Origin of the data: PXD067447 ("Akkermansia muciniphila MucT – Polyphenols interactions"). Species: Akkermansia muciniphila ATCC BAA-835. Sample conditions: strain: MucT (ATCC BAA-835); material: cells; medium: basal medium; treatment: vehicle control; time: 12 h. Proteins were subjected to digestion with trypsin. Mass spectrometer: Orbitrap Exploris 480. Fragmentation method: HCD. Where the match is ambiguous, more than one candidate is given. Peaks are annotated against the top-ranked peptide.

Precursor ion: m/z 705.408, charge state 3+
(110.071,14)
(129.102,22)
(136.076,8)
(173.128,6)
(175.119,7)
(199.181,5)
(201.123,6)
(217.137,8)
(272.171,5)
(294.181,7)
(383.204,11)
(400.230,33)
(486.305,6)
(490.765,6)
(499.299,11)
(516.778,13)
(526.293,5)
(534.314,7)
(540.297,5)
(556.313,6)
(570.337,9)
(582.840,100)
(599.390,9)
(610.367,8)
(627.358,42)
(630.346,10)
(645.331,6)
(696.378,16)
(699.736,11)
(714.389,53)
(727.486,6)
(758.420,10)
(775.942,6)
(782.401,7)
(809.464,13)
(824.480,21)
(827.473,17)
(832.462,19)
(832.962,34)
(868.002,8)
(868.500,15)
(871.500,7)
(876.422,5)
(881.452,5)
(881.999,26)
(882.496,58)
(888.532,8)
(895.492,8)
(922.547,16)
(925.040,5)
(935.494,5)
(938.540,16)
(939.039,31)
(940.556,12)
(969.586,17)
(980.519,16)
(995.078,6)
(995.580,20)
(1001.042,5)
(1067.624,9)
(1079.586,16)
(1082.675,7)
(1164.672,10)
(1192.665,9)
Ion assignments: 175.119 (y1) | 272.171 (y2) | 486.305 (y4) | 599.390 (y5) | 727.486 (y6) | 969.586 (y8) | 1082.675 (y9) | 610.367 (y10++) | 824.480 (y14++) | 888.532 (y15++) | 782.401 (b8) | 895.492 (b9) | 516.778 (b10++) | 630.346 (b12++) | 758.420 (b14++) | 699.736 (p-NH3+++) | 110.071 (Imm-H)
Candidates, best first:
* AN[Ammonia-loss]GLKSDLIHINQKLTIPR, probability 70%
Measured neutral mass: 2113.202 Da